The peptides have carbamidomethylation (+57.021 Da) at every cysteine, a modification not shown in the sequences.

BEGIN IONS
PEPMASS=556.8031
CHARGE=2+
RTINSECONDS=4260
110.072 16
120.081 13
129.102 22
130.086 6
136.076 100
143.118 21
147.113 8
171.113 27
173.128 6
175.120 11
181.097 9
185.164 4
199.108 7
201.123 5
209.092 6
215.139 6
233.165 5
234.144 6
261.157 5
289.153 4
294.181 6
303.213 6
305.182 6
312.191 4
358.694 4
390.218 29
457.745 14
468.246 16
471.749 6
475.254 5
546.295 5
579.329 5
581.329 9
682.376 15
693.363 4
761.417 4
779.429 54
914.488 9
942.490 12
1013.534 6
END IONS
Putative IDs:
1. VAYPTIYASK [0.99]
Modifications: none
Elemental formula: C53H81N11O15
Matched intensity: 77%
Backbone bonds with an ion: 9 of 9
Order not fixed by the main ion series: none
Identified fragments: {"129.102": "y1-H2O+", "130.086": "y1-NH3+", "136.076": "imm(Y)", "143.118": "a2+", "147.113": "y1+", "171.113": "b2+", "181.097": "int(PT-H2O)", "199.108": "int(PT)", "215.139": "int(TI)", "234.144": "y2+", "294.181": "int(PTI-H2O)", "305.182": "y3+", "312.191": "int(PTI)", "390.218": "y7++", "468.246": "y4+", "471.749": "y8++", "475.254": "int(YPTI)", "546.295": "int(PTIYA)", "581.329": "y5+", "682.376": "y6+", "761.417": "y7-H2O+", "779.429": "y7+", "942.490": "y8+", "1013.534": "y9+"}

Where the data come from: Species of origin: Mus musculus. Recorded for this sample: genotype: wild type; material: spleen; extract: integral membrane fraction (carbonate-extracted); time: adult. Proteins were proteolysed with trypsin.